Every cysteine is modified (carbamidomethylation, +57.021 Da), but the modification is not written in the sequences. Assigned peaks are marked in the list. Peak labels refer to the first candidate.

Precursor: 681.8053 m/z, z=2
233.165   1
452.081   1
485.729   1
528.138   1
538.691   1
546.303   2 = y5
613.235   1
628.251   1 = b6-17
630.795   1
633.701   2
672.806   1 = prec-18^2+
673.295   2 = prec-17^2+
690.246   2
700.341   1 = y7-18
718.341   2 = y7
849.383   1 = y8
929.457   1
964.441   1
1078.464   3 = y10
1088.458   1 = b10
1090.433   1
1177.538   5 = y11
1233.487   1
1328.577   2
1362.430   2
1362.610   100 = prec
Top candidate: GQVNDMGDRN[+0.9840]GAK
Match confidence: 80%
Other candidates: none of these, 20%
Measured neutral mass: 1361.596 Da

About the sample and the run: Sample source (organism): Flavobacterium johnsoniae. Proteolytic enzyme: trypsin. MS/MS acquired on timsTOF Pro.